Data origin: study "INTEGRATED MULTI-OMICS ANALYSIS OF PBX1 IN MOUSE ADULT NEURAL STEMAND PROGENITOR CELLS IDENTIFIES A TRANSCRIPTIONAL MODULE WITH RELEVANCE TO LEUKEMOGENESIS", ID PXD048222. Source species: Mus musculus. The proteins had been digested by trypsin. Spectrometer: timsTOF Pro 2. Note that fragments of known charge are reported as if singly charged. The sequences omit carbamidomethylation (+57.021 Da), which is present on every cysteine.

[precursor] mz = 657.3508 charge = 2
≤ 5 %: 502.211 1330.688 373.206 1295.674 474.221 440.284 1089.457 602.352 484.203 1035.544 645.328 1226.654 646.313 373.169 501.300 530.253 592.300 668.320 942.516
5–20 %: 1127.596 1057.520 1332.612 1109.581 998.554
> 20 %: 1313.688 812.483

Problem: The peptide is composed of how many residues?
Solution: 12 residues.

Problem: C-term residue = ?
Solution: Lysine, symbol K.

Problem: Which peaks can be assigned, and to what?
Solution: 373.21 y3, 501.30 y4, 602.35 y5, 812.48 y7, 998.55 y9, 1127.60 y10, 1226.65 y11, 373.17 b4, 502.21 b5, 1109.58 y10-H2O, 484.20 b5-H2O, 1313.69 precursor, 440.28 PLTK internal

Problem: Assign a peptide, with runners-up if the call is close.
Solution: SVEGEPLTKPEK (prob. 0.99)

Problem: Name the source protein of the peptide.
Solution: Zinc finger transcription factor Trps1 (Trps1, Q925H1), residues 489 to 500.

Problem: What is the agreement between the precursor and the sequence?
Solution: By calculation the m/z is 657.3510, which means an error of -0.3 ppm.

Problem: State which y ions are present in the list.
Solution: y3, y4, y5, y7, y9, y10 and y11.

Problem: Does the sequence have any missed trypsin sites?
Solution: Zero missed sites.